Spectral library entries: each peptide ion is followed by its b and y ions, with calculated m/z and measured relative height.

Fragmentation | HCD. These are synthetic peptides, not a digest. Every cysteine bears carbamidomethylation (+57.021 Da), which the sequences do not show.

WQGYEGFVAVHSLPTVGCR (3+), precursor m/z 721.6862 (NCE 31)
"1295.689","9" "y_12"
"1196.620","27" "y_11"
"1125.583","21" "y_10"
"1026.515","69" "y_9"
"988.986","8" "y_18++"
"924.957","61" "y_17++"
"896.446","11" "y_16++"
"889.456","56" "y_8"
"814.914","14" "y_15++"
"802.424","23" "y_7"
"750.393","29" "y_14++"
"721.882","33" "y_13++"
"689.340","100" "y_6"
"648.348","15" "y_12++"
"598.814","11" "y_11++"
"592.287","3" "y_5"
"563.295","3" "y_10++"
"513.761","21" "y_9++"
"491.239","3" "y_4"
"392.171","12" "y_3"
"372.167","10" "b_3"
"315.145","29" "b_2"
"175.119","16" "y_1"

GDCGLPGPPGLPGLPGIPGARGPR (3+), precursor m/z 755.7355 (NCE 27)
"967.060","3" "y_21++"
"882.007","100" "y_19++"
"833.481","7" "y_18++"
"804.970","7" "y_17++"
"756.444","6" "y_16++"
"622.865","9" "y_13++"
"503.192","13" "b_5"
"489.286","2" "y_10++"
"390.108","4" "b_4"
"355.706","1" "y_7++"
"333.086","1" "b_3"

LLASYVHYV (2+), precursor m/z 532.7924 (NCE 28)
"951.493","15" "y_8"
"838.409","100" "y_7"
"767.372","27" "y_6"
"680.340","9" "y_5"
"517.277","9" "y_4"
"476.250","1" "y_8++"
"418.208","38" "y_3"
"385.245","1" "b_4"
"298.213","6" "b_3"
"281.150","3" "y_2"
"227.175","59" "b_2"

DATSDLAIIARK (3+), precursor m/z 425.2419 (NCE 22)
"899.567","1" "y_8"
"784.540","1" "y_7"
"671.456","5" "y_6"
"600.419","7" "y_5"
"579.846","3" "y_11++"
"544.327","100" "y_10++"
"493.803","33" "y_9++"
"487.335","11" "y_4"
"450.287","5" "y_8++"
"392.774","3" "y_7++"
"374.251","4" "y_3"
"336.232","1" "y_6++"
"300.713","2" "y_5++"
"288.119","2" "b_3"
"244.171","2" "y_4++"
"187.071","14" "b_2"

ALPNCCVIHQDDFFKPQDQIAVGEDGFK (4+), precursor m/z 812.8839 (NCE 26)
"1403.680","17" "y_13"
"1178.569","4" "y_11"
"1092.516","13" "y_19++"
"1063.542","9" "y_10"
"1028.487","9" "y_18++"
"1022.136","100" "y_26+++"
"989.785","26" "y_25+++"
"970.973","9" "y_17++"
"951.771","17" "y_24+++"
"935.483","9" "y_9"
"913.460","9" "y_16++"
"898.427","9" "y_23+++"
"822.399","26" "y_8"
"774.366","9" "y_20+++"
"766.391","4" "y_14++"
"751.362","13" "y_7"
"702.344","17" "y_13++"
"652.294","22" "y_6"
"466.230","4" "y_4"
"351.203","17" "y_3"
"185.128","30" "b_2"
"147.113","4" "y_1"

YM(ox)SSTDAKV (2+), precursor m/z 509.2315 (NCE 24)
"900.377","3" "b_8"
"854.392","15" "y_8"
"772.282","10" "b_7"
"707.357","100" "y_7"
"701.245","15" "b_6"
"620.325","10" "y_6"
"533.293","5" "y_5"
"485.170","1" "b_4"
"450.692","7" "b_8++"
"432.245","2" "y_4"
"427.700","8" "y_8++"
"398.138","6" "b_3"
"317.218","23" "y_3"
"311.106","44" "b_2"
"246.181","7" "y_2"
"118.086","3" "y_1"

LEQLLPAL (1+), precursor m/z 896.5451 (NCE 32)
"597.361","41" "b_5"
"484.277","100" "b_4"
"413.276","21" "y_4"
"371.193","80" "b_3"
"300.192","72" "y_3"
"243.134","18" "b_2"
"203.139","4" "y_2"

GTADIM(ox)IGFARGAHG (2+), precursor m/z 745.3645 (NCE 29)
"1277.631","13" "b_13"
"1260.615","5" "y_12"
"1145.588","4" "y_11"
"1032.504","35" "y_10"
"885.469","47" "y_9"
"772.385","100" "y_8"
"716.854","8" "y_14++"
"715.363","13" "y_7"
"707.848","23" "b_14++"
"666.330","13" "y_13++"
"630.811","17" "y_12++"
"605.260","13" "b_6"
"573.298","31" "y_11++"
"568.295","19" "y_6"
"516.756","17" "y_10++"
"497.258","6" "y_5"
"458.225","28" "b_5"
"345.140","44" "b_4"
"341.157","7" "y_4"
"230.114","5" "b_3"
"213.098","31" "y_2"
"159.076","14" "b_2"

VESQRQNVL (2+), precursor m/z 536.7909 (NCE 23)
"973.506","11" "y_8"
"941.480","15" "b_8"
"844.464","100" "y_7"
"842.411","48" "b_7"
"757.432","8" "y_6"
"728.369","8" "b_6"
"629.373","10" "y_5"
"600.310","7" "b_5"
"487.257","7" "y_8++"
"473.272","3" "y_4"
"471.244","96" "b_8++"
"422.735","15" "y_7++"
"421.709","64" "b_7++"
"345.213","3" "y_3"
"316.150","5" "b_3"
"231.170","23" "y_2"
"229.118","66" "b_2"
"132.102","13" "y_1"

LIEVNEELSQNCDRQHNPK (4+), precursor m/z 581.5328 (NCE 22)
"984.453","4" "y_16++"
"940.499","2" "b_8"
"934.919","16" "y_15++"
"877.897","10" "y_14++"
"827.415","22" "b_7"
"813.376","21" "y_13++"
"748.855","59" "y_12++"
"737.347","21" "y_18+++"
"699.652","82" "y_17+++"
"698.372","13" "b_6"
"693.989","47" "b_17+++"
"692.313","100" "y_11++"
"656.638","16" "y_16+++"
"648.797","24" "y_10++"
"623.615","11" "y_15+++"
"585.601","3" "y_14+++"
"584.767","15" "y_9++"
"527.746","2" "y_8++"
"499.572","13" "y_12+++"
"461.878","10" "y_11+++"
"455.286","7" "b_4"
"432.867","3" "y_10+++"
"356.218","8" "b_3"
"227.175","29" "b_2"
"147.113","3" "y_1"

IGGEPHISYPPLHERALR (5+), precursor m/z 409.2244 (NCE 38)
"1088.632","2" "y_9"
"991.580","5" "y_8"
"894.527","3" "y_7"
"794.939","3" "y_13++"
"781.443","3" "y_6"
"726.410","20" "y_12++"
"669.867","27" "y_11++"
"644.384","4" "y_5"
"626.352","9" "y_10++"
"591.289","8" "b_6"
"544.820","59" "y_9++"
"530.295","3" "y_13+++"
"515.341","6" "y_4"
"496.293","100" "y_8++"
"447.767","19" "y_7++"
"391.225","23" "y_6++"
"363.549","2" "y_9+++"
"359.240","11" "y_3"
"357.177","1" "b_4"
"352.690","2" "b_7++"
"331.198","2" "y_8+++"
"322.696","2" "y_5++"
"288.203","5" "y_2"
"258.174","2" "y_4++"
"228.134","2" "b_3"
"175.119","35" "y_1"
"171.113","4" "b_2"

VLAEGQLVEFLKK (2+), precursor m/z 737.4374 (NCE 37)
"1374.799","3" "y_12"
"1261.715","40" "y_11"
"1190.678","21" "y_10"
"1061.635","42" "y_9"
"1004.614","6" "y_8"
"876.555","28" "y_7"
"763.471","28" "y_6"
"711.404","3" "b_7"
"664.403","35" "y_5"
"631.361","5" "y_11++"
"598.320","8" "b_6"
"595.843","4" "y_10++"
"535.360","29" "y_4"
"531.321","5" "y_9++"
"470.261","2" "b_5"
"413.239","5" "b_4"
"388.292","15" "y_3"
"284.197","23" "b_3"
"275.208","27" "y_2"
"213.160","100" "b_2"
"147.113","12" "y_1"